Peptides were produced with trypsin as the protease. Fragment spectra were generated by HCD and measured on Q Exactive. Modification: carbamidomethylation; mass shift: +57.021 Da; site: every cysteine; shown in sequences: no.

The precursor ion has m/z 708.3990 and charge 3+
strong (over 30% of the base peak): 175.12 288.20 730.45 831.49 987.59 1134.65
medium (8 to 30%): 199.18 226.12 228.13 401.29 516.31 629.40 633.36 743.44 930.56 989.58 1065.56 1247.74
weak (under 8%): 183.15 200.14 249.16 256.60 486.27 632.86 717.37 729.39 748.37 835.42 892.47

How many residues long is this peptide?
The peptide is 19 residues long.

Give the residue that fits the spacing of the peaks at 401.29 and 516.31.
Between the peaks lies a gap of 115.02, matching aspartate (D), for which the residue mass is 115.03.

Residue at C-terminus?
It is arginine (R).

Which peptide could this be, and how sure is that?
AGVYDKNKLFGVTTLDIIR (0.99)

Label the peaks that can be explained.
y1	175.12
y2	288.20
y3	401.29
y4	516.31
y5	629.40
y6	730.45
y7	831.49
y8	930.56
y9	987.59
y10	1134.65
y11	1247.74
b3	228.13
b7	748.37
b9-H2O++	486.27
a3	200.14

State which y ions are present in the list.
y1, y2, y3, y4, y5, y6, y7, y8, y9, y10 and y11.

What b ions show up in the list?
b3 and b7.

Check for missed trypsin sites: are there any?
2 skipped, after K6 and K8.